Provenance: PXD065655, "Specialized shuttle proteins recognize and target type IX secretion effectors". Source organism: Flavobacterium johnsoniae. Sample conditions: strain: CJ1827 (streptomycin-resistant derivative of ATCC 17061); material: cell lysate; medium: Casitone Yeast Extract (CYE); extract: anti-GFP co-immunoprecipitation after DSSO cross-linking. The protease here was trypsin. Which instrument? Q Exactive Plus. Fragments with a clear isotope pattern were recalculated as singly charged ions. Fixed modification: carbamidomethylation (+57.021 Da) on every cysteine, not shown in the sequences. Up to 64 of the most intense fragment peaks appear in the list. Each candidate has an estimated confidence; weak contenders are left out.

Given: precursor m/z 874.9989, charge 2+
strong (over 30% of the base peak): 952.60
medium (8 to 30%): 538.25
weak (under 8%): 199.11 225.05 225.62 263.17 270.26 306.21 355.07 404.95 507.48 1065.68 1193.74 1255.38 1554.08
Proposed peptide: EPIDTQIPLAILVNGR - 60%; else anything else - 40%
Neutral mass: 1747.983 Da
Assignments:
* 952.60 = y9
* 538.25 = b5-H2O
* 1065.68 = y10
* 1193.74 = y11
* 199.11 = a2